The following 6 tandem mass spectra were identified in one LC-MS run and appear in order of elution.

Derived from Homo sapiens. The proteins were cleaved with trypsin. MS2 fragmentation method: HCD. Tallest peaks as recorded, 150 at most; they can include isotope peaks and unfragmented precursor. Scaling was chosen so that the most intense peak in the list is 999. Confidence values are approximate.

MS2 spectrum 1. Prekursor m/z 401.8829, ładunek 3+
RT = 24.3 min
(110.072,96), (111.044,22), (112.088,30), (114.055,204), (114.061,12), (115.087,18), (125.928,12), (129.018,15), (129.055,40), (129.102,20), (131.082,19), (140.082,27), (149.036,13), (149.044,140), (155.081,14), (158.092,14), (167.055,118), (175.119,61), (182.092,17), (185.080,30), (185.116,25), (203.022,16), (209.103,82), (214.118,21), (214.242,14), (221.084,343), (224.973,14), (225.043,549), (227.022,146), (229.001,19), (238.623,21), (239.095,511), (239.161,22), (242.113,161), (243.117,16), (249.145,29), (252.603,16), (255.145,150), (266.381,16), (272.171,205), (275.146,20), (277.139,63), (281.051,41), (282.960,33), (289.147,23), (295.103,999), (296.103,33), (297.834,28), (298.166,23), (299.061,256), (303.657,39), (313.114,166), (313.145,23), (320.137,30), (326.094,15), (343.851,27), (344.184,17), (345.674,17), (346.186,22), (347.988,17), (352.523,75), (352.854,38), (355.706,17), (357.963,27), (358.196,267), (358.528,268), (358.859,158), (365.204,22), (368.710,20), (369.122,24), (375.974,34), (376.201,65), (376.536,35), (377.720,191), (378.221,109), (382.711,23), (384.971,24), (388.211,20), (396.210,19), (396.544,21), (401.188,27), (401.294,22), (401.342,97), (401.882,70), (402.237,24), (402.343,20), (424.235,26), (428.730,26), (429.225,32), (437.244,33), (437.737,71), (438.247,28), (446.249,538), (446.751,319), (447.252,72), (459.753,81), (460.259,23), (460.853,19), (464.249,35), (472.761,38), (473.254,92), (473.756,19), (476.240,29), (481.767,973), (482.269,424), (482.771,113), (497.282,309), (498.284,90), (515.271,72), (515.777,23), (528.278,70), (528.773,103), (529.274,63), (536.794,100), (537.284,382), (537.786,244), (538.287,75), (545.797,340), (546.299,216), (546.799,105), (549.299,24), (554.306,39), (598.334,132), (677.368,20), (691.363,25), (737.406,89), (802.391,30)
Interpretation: [Acetyl]-AQAHRTPQPR 0.99
Elemental formula: C50H82N20O15; Monoisotopic mass: 1202.6269 Da; Matched intensity: 51%; Neutral mass: 1202.627 Da; Residues whose order the peaks leave open: P7-Q8
Annotation:
175.119 y1
272.171 y2
497.282 y4
249.145 y4++
598.334 y5
377.720 y6++
446.249 y7++
297.834 y7+++
481.767 y8++
545.797 y9++
114.055 b1
242.113 b2
303.657 b5++
158.092 y1-NH3
255.145 y2-NH3
737.406 y6-NH3
368.710 y6-H2O++
437.244 y7-H2O++
437.737 y7-NH3++
472.761 y8-H2O++
473.254 y8-NH3++
536.794 y9-H2O++
537.284 y9-NH3++
214.118 a2
396.210 precursor-NH3+++
401.882 precursor+++
209.103 int(AH)
365.204 int(AHR)
110.072 imm. H
112.088 imm. R-NH3
243.117 b2 13C
298.166 y7+++ 13C
378.221 y6++ 13C
396.544 precursor-NH3+++ 13C
446.751 y7++ 13C
447.252 y7++ 13C2
473.756 y8-NH3++ 13C
482.269 y8++ 13C
482.771 y8++ 13C2
498.284 y4 13C
537.786 y9-NH3++ 13C
538.287 y9-NH3++ 13C2
546.299 y9++ 13C
546.799 y9++ 13C2

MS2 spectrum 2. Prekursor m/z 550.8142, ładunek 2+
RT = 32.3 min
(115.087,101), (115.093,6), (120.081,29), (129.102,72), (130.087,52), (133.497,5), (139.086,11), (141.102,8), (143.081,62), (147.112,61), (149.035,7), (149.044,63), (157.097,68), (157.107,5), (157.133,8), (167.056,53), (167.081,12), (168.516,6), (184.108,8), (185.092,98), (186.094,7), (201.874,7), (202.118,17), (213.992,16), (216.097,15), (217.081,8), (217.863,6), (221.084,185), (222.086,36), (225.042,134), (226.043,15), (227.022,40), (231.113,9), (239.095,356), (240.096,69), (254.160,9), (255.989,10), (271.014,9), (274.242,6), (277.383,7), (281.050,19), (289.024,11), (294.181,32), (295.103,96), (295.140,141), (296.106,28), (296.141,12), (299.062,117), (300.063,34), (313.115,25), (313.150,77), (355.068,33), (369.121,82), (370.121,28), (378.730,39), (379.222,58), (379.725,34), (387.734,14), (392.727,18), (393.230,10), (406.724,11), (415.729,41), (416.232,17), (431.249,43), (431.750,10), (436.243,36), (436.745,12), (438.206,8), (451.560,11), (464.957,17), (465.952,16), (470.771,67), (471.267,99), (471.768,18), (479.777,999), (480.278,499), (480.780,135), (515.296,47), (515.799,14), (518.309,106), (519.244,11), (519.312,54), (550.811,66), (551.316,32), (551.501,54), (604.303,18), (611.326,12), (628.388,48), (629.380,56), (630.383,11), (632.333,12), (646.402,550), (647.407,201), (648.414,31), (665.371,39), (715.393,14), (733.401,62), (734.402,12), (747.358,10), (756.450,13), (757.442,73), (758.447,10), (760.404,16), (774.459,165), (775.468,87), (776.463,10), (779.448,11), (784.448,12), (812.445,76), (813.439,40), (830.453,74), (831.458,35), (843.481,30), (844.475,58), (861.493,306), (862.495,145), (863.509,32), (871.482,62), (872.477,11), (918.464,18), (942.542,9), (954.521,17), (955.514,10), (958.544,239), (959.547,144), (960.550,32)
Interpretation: AAPSQPRVFK 0.99
Elemental formula: C50H81N15O13; Monoisotopic mass: 1099.6138 Da; Matched intensity: 65%; Neutral mass: 1099.614 Da; Residues whose order the peaks leave open: P6-V8
Annotation:
147.112 y1
294.181 y2
646.402 y5
774.459 y6
387.734 y6++
861.493 y7
431.249 y7++
958.544 y8
479.777 y8++
515.296 y9++
143.081 b2
954.521 b9
129.102 y1-H2O
130.087 y1-NH3
629.380 y5-NH3
757.442 y6-NH3
379.222 y6-NH3++
843.481 y7-H2O
470.771 y8-H2O++
471.267 y8-NH3++
115.087 a2
550.811 precursor++
157.097 int(PS-CO)
167.081 int(PS-H2O)
185.092 int(PS)
216.097 int(SQ)
254.160 int(PR)
295.140 int(PSQ-H2O)
313.150 int(PSQ)
665.371 int(PSQPRV)
120.081 imm. F
186.094 int(PS) 13C
296.141 int(PSQ-H2O) 13C
379.725 y6-NH3++ 13C
431.750 y7++ 13C
471.768 y8-NH3++ 13C
480.278 y8++ 13C
480.780 y8++ 13C2
515.799 y9++ 13C
551.316 precursor++ 13C
630.383 y5-NH3 13C
647.407 y5 13C
648.414 y5 13C2
758.447 y6-NH3 13C
775.468 y6 13C
862.495 y7 13C
959.547 y8 13C
960.550 y8 13C2

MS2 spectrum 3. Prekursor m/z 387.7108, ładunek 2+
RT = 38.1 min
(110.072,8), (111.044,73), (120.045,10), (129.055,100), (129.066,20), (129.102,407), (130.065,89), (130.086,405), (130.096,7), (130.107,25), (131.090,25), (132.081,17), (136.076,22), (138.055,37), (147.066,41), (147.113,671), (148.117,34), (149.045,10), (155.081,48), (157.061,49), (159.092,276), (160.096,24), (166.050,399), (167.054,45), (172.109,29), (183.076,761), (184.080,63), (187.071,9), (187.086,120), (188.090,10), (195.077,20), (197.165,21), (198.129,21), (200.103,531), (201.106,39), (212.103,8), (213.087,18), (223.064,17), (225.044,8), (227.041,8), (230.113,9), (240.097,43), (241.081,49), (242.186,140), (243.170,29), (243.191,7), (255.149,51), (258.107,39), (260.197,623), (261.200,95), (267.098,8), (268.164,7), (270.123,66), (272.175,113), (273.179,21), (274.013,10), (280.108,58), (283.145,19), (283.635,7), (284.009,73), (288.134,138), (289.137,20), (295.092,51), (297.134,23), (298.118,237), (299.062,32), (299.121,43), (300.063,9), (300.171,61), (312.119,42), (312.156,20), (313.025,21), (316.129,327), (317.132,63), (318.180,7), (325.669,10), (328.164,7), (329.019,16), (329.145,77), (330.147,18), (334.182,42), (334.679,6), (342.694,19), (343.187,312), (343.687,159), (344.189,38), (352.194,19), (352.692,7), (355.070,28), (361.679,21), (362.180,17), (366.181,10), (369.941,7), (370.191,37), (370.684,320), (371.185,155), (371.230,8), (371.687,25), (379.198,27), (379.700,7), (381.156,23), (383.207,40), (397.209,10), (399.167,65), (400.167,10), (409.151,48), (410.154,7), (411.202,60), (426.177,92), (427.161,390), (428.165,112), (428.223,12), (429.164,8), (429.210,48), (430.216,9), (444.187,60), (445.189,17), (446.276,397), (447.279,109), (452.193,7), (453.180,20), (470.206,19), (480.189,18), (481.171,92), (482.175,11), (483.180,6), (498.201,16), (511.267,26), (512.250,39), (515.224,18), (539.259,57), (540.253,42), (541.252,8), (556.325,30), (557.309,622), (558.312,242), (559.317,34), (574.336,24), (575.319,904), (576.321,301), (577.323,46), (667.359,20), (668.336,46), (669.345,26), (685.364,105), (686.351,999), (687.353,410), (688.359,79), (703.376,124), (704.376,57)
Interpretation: AQQ[Deamidated]WLK 0.99
Elemental formula: C36H55N9O10; Monoisotopic mass: 773.4072 Da; Matched intensity: 67%; Neutral mass: 773.407 Da; Residues whose order the peaks leave open: none
Annotation:
147.113 y1
260.197 y2
446.276 y3
575.319 y4
703.376 y5
352.194 y5++
200.103 b2
329.145 b3
515.224 b4
129.102 y1-H2O
130.086 y1-NH3
242.186 y2-H2O
243.170 y2-NH3
557.309 y4-H2O
686.351 y5-NH3
183.076 b2-NH3
312.119 b3-NH3
498.201 b4-NH3
172.109 a2
379.198 precursor-NH3++
230.113 int(QQ[Deamidated]-CO)
258.107 int(QQ[Deamidated])
272.175 int(WL-CO)
288.134 int(Q[Deamidated]W-CO)
300.171 int(WL)
316.129 int(Q[Deamidated]W)
429.210 int(Q[Deamidated]WL)
444.187 int(QQ[Deamidated]W)
159.092 imm. W
131.090 y1-NH3 13C
148.117 y1 13C
160.096 imm. W 13C
184.080 b2-NH3 13C
201.106 b2 13C
243.191 y2-H2O 13C
261.200 y2 13C
273.179 int(WL-CO) 13C
289.137 int(Q[Deamidated]W-CO) 13C
317.132 int(Q[Deamidated]W) 13C
330.147 b3 13C
379.700 precursor-NH3++ 13C
430.216 int(Q[Deamidated]WL) 13C
445.189 int(QQ[Deamidated]W) 13C
447.279 y3 13C
558.312 y4-H2O 13C
559.317 y4-H2O 13C2
576.321 y4 13C
577.323 y4 13C2
687.353 y5-NH3 13C
688.359 y5-NH3 13C2
704.376 y5 13C

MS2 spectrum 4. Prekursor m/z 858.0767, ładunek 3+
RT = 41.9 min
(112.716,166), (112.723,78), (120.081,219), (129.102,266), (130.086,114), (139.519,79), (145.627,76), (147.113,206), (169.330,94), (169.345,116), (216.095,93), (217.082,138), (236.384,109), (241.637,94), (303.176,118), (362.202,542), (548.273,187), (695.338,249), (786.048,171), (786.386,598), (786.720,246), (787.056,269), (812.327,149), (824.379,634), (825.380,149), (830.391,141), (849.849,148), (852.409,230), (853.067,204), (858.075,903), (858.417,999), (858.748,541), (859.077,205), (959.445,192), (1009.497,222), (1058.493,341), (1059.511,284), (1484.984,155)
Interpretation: TDLSQEREVTFQEGKEFADSQK 0.90
Elemental formula: C109H170N30O42; Monoisotopic mass: 2571.2089 Da; Matched intensity: 63%; Neutral mass: 2571.208 Da; Residues whose order the peaks leave open: T1-D2, L3-E8, V9-E13, G14-K15, A18-D19, S20-Q21
Annotation:
147.113 y1
362.202 y3
548.273 y5
695.338 y6
824.379 y7
1009.497 y9
786.048 y20+++
217.082 b2
959.445 b8
129.102 y1-H2O
130.086 y1-NH3
852.409 precursor-NH3+++
858.075 precursor+++
120.081 imm. F
825.380 y7 13C
858.417 precursor+++ 13C
858.748 precursor+++ 13C2
859.077 precursor+++ 13C3

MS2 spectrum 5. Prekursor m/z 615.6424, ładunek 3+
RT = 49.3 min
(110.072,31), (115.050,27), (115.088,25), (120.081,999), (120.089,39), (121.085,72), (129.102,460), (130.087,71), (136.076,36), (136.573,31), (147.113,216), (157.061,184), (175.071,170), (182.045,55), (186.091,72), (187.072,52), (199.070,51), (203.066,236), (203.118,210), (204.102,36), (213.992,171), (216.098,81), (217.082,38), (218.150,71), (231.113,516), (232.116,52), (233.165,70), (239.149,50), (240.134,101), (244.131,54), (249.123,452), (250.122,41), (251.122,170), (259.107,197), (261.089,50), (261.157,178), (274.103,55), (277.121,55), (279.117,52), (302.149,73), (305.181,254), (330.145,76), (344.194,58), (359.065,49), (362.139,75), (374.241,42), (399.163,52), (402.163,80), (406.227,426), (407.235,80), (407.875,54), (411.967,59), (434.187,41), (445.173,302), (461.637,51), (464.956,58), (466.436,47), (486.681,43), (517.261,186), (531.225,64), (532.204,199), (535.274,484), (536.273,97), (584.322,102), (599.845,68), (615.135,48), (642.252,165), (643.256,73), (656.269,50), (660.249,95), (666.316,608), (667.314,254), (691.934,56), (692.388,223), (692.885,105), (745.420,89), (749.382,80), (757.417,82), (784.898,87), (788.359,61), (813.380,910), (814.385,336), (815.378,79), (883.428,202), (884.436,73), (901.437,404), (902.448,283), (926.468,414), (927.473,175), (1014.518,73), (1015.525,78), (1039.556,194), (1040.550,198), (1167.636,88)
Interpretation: EFADSQKLLFMETSAK 0.99
Elemental formula: C82H129N19O27S; Monoisotopic mass: 1843.9026 Da; Matched intensity: 70%; Neutral mass: 1843.905 Da; Residues whose order the peaks leave open: E1-F2, D4-Q6
Annotation:
147.113 y1
218.150 y2
305.181 y3
406.227 y4
535.274 y5
666.316 y6
813.380 y7
926.468 y8
1039.556 y9
1167.636 y10
584.322 y10++
749.382 y13++
784.898 y14++
277.121 b2
129.102 y1-H2O
130.087 y1-NH3
517.261 y5-H2O
259.107 b2-H2O
330.145 b3-H2O
445.173 b4-H2O
532.204 b5-H2O
660.249 b6-H2O
788.359 b7-H2O
901.437 b8-H2O
1014.518 b9-H2O
1015.525 b9-NH3
249.123 a2
175.071 int(DS-CO)
187.072 int(AD)
203.066 int(DS)
216.098 int(SQ)
251.122 int(FM-CO)
261.089 int(ME)
274.103 int(ADS)
279.117 int(FM)
344.194 int(SQK)
362.139 int(MET)
374.241 int(LLF)
402.163 int(ADSQ)
120.081 imm. F
121.085 imm. F 13C
536.273 y5 13C
667.314 y6 13C
814.385 y7 13C
902.448 b8-H2O 13C
927.473 y8 13C

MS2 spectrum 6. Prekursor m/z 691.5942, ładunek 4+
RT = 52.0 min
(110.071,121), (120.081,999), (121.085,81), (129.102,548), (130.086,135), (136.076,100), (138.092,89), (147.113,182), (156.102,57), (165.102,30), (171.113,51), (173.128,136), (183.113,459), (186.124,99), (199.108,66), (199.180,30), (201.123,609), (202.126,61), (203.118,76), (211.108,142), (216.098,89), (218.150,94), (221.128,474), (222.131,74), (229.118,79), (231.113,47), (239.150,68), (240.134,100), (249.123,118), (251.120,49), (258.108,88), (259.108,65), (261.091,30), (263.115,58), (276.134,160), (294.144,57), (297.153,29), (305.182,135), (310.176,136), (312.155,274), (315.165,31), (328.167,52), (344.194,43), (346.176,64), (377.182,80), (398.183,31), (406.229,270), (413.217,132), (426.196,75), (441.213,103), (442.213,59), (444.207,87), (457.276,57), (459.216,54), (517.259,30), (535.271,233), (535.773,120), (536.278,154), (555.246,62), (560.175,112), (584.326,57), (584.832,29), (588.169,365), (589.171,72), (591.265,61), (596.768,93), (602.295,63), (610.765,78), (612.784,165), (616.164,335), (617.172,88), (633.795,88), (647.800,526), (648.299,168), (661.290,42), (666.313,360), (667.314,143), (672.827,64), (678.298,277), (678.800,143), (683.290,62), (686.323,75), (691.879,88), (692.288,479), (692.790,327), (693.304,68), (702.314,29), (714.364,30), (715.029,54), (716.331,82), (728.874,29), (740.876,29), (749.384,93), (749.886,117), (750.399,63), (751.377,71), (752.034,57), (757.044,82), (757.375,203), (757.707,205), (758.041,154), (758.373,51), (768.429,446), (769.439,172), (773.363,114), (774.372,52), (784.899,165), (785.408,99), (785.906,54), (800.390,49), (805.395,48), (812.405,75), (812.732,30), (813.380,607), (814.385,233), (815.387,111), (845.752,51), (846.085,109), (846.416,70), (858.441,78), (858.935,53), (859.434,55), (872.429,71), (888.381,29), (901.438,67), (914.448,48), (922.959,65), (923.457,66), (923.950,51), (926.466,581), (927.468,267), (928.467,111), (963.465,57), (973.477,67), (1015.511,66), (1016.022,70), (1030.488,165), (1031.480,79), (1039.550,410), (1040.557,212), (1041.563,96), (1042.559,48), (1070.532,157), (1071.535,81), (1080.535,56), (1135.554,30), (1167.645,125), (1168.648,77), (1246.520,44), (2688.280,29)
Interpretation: EVTFQEGKEFADSQKLLFMETSAK 0.99
Elemental formula: C123H191N29O41S; Monoisotopic mass: 2762.3473 Da; Matched intensity: 54%; Neutral mass: 2762.348 Da; Residues whose order the peaks leave open: E1-V2, T3-E6, G7-K8, D12-Q14
Annotation:
147.113 y1
218.150 y2
305.182 y3
406.229 y4
535.271 y5
666.313 y6
813.380 y7
926.466 y8
1039.550 y9
1167.645 y10
584.326 y10++
749.384 y13++
784.899 y14++
858.441 y15++
922.959 y16++
1015.511 y18++
845.752 y22+++
229.118 b2
129.102 y1-H2O
130.086 y1-NH3
517.259 y5-H2O
740.876 y13-NH3++
914.448 y16-NH3++
1135.554 y20-NH3++
211.108 b2-H2O
312.155 b3-H2O
716.331 b6-H2O
901.438 b8-H2O
1030.488 b9-H2O
201.123 a2
186.124 int(GK)
216.098 int(SQ)
221.128 int(TF-CO)
231.113 int(TF-H2O)
249.123 int(TF)
258.108 int(QE)
261.091 int(ME)
276.134 int(FQ)
297.153 int(EGK-H2O)
315.165 int(EGK)
344.194 int(SQK)
377.182 int(TFQ)
444.207 int(EGKE)
457.276 int(SQKL)
459.216 int(DSQK)
120.081 imm. F
121.085 imm. F 13C
202.126 a2 13C
222.131 int(TF-CO) 13C
536.278 y5 13C
584.832 y10++ 13C
667.314 y6 13C
749.886 y13++ 13C
785.408 y14++ 13C
785.906 y14++ 13C2
814.385 y7 13C
815.387 y7 13C2
846.085 y22+++ 13C
846.416 y22+++ 13C2
858.935 y15++ 13C
859.434 y15++ 13C2
923.457 y16++ 13C
927.468 y8 13C
928.467 y8 13C2
1040.557 y9 13C
1041.563 y9 13C2
1042.559 y9 13C3
1168.648 y10 13C